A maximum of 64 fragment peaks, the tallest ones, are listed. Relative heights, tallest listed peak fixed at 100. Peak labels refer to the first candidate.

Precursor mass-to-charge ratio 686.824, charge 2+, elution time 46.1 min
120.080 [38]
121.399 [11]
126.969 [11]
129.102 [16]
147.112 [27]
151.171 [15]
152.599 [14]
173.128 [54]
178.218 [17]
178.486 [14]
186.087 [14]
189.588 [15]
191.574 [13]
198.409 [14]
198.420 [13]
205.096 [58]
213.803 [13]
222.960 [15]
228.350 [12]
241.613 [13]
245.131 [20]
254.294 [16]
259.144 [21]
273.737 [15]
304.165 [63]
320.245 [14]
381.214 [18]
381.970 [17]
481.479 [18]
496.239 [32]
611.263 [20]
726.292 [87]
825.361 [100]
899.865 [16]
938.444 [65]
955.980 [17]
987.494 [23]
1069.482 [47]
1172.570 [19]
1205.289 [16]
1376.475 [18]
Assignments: y1 +K at 147.112, y3 +SF at 381.214, y4 +D at 496.239, y5 +D at 611.263, y6 +N[Deamidated] at 726.292, y7 +V at 825.361, y8 +L at 938.444, y9 +M at 1069.482, b2 +FG at 205.096, b3 +V at 304.165, y1-H2O at 129.102, int(ML) at 245.131, imm F at 120.080
Candidate: FGVMLVN[Deamidated]DDSFK (prob. 99%)
Formula: C62H93N13O20S; Cleavages seen: 9 of 11; Protein's organism: Flavobacterium johnsoniae; Observed mass: 1371.633 Da; Residues whose order the peaks leave open: F1-G2, S10-F11

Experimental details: Organism: Flavobacterium johnsoniae UW101. The sample: strain: UW101; extract: SDS-PAGE gel bands, trypsin digest. Digestion enzyme: trypsin. The measurements were made on Orbitrap Fusion Lumos.